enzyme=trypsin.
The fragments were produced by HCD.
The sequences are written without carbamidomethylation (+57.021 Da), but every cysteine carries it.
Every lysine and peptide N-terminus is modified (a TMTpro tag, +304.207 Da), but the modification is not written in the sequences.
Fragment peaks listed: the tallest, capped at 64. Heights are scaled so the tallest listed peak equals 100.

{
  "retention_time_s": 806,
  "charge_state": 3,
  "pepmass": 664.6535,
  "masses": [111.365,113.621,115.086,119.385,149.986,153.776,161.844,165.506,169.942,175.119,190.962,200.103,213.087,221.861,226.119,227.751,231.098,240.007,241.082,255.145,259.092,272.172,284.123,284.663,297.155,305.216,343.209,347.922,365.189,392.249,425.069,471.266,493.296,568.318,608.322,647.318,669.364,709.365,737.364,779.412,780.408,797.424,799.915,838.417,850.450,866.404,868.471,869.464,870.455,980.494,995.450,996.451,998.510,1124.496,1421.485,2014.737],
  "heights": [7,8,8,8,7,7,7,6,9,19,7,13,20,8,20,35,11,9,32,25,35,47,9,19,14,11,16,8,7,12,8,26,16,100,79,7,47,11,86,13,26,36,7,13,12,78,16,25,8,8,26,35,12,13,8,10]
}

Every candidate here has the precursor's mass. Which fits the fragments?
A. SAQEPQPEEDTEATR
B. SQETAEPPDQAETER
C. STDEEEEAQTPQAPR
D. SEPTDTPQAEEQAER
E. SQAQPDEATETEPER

The peptide is STDEEEEAQTPQAPR (C).

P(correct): 99%
Assigned peaks: y1 at 175.119 | int AQ at 200.103 | int PQ at 226.119 | int EE-CO at 231.098 | int EE-H2O at 241.082 | y2-NH3 at 255.145 | int EE at 259.092 | y2 at 272.172 | y5^2 at 284.663 | int PQA at 297.155 | cleaved tag at 305.216 | y3 at 343.209 | b1 at 392.249 | y4 at 471.266 | b2 at 493.296 | y5 at 568.318 | b3 at 608.322 | y6 at 669.364 | a4 at 709.365 | b4 at 737.364 | y7-H2O at 779.412 | y7-NH3 at 780.408 | y7 at 797.424 | a5 at 838.417 | y8-H2O at 850.450 | b5 at 866.404 | y8 at 868.471 | b6 at 995.450 | b7 at 1124.496